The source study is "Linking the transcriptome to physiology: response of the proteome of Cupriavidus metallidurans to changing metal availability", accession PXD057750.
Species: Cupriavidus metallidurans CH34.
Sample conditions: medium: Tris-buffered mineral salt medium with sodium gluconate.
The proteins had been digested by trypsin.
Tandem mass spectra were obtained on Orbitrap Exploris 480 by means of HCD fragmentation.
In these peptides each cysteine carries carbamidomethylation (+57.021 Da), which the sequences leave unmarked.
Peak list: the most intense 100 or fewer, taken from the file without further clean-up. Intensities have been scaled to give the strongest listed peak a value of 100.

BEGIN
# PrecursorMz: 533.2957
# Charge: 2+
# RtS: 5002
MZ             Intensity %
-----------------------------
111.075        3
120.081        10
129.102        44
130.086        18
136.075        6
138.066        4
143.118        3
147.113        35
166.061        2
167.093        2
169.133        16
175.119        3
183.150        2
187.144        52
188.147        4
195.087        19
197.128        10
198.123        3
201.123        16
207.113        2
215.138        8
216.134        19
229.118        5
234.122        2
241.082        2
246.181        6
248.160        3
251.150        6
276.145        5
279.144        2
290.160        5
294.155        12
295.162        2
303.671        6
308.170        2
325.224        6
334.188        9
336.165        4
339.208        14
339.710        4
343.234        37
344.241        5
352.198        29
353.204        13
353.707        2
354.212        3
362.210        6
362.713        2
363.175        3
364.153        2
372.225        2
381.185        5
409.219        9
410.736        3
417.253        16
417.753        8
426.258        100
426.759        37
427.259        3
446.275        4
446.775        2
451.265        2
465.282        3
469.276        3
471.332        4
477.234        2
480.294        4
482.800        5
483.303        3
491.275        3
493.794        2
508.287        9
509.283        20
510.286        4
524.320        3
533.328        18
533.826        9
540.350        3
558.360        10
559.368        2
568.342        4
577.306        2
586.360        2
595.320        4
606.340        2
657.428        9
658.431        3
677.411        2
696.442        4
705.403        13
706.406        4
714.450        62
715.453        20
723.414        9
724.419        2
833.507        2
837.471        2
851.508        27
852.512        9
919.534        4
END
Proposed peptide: DLAYELITK
Confidence in the match: fairly confident
Modified residues: none
Elemental formula: C49H80N10O16
Monoisotopic mass: 1064.5754 Da
Precursor error: +1.4 ppm
Bonds covered: 3 of 8
Precursor neutral mass: 1064.577 Da
Order not fixed by the main ion series: D1-L2, A3-I7
Assignments:
mz,ion
129.102,y_1-H2O
343.234,y_3-H2O
147.113,y_1
130.086,y_1-NH3
201.123,a_2
136.075,immonium Y
344.241,y_3-H2O 13C
229.118,b_2
248.160,y_2
837.471,y_7